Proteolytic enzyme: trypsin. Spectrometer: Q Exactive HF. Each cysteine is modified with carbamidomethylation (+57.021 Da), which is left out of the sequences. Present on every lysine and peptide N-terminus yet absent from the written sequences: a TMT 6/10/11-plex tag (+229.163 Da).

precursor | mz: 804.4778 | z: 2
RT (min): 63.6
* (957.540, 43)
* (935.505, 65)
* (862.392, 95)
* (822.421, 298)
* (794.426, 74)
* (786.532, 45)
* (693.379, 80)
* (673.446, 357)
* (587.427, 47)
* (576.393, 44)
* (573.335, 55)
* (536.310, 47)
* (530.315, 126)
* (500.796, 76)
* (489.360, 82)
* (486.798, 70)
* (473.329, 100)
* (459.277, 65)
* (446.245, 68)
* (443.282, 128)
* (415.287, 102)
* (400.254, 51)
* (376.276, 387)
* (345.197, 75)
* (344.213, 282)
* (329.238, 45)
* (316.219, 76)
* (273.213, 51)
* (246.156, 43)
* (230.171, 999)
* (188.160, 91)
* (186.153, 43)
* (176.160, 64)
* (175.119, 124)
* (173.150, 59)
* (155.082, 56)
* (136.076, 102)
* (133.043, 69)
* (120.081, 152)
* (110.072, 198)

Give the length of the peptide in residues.
Residues: 10.

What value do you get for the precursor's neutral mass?
The calculation (m/z − 1.00728) × 2 returns 1606.941 Da.

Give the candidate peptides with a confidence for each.
NVSYEIPSLK [99%]

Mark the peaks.
230.171 is intact tag, 376.276 is y_1, 673.446 is y_4, 822.421 is b_5, 344.213 is b_1, 443.282 is b_2, 530.315 is b_3, 136.076 is Imm-Y, 415.287 is a_2, 489.360 is y_2, 693.379 is b_4, 316.219 is a_1, 794.426 is a_5, 935.505 is b_6, 786.532 is y_5, 576.393 is y_3

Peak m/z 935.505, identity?
The peak at m/z 935.505 is the ion b_6, which here means the first 6 residues (NVSYEI), charge 1+.

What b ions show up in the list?
b1, b2, b3, b4, b5 and b6.